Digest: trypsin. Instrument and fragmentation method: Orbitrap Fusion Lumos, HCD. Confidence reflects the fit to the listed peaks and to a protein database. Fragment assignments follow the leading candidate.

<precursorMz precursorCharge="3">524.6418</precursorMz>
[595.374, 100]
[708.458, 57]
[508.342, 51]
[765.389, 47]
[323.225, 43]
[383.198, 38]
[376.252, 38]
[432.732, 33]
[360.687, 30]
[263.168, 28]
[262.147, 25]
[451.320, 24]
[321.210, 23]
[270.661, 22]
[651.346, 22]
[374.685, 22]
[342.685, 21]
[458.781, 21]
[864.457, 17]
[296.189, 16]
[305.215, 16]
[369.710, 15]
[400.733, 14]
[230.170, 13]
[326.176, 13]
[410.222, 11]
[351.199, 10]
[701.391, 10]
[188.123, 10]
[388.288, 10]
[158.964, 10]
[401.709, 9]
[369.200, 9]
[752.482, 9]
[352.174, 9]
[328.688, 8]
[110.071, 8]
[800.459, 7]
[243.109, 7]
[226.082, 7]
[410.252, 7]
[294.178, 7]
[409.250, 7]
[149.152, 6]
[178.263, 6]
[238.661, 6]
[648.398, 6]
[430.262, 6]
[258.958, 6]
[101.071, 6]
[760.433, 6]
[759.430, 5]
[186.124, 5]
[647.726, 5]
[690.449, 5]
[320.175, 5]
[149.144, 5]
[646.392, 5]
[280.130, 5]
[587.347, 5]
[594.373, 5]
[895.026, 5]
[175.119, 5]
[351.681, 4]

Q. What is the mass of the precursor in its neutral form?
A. Using (m/z − 1.00728) × 3, the mass is 1570.904 Da.

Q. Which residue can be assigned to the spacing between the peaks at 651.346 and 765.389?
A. Taking the difference yields 114.043, in agreement with asparagine (N), residue mass 114.043.

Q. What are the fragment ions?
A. y1 +K(+304.21) (451.32) | y2 +G (508.34) | y3 +S (595.37) | y4 +L (708.46) | b1 +(+304.21)-A (376.25) | b3 +M(+15.99)Q (651.35) | b4 +N (765.39) | b5 +V (864.46) | y4-H2O (690.45) | b3-CH4SO (587.35) | b4-CH4SO (701.39) | b5-CH4SO (800.46) | immonium Q (101.07) | cleaved tag (305.22)

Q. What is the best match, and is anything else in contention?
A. (+304.21)-AM(+15.99)QNVLSGK(+304.21) 99%